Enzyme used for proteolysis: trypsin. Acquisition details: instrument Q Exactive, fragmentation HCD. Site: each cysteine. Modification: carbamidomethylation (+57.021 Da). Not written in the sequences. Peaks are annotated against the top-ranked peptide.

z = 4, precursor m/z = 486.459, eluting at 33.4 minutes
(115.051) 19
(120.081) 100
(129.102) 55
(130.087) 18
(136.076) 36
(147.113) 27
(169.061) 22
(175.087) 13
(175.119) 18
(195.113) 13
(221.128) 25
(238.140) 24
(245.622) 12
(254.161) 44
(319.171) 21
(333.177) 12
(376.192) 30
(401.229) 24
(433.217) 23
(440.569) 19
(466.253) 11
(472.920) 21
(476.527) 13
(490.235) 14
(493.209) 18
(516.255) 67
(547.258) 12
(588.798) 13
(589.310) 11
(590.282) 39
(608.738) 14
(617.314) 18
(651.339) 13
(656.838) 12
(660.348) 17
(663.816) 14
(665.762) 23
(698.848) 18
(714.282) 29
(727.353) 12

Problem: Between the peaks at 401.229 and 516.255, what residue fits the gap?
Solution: The difference is 115.026, which corresponds to aspartate (D), residue mass 115.027.

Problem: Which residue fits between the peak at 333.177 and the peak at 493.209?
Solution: The interval measures 160.032 and matches cysteine (C) with carbamidomethylation, residue mass 160.031.

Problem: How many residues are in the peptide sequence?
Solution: The peptide has 15 residues.

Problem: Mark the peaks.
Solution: {"y1": 147.113, "y3": 333.177, "y4": 493.209, "y9^2": 608.738, "y10^2": 665.762, "y11^2": 714.282, "y11^3": 476.527, "b2": 254.161, "b3": 401.229, "b4": 516.255, "b6": 727.353, "y1-H2O": 129.102, "y1-NH3": 130.087, "immonium F": 120.081, "immonium Y": 136.076}

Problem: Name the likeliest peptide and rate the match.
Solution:
1. RPFDPNDRCYECGEK, probability 0.99

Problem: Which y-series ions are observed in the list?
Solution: y1, y3, y4, y9, y10 and y11.

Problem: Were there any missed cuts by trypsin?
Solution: 1 altogether: after R8.

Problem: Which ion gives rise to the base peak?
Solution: m/z 120.081 = immonium F; the immonium ion of phenylalanine.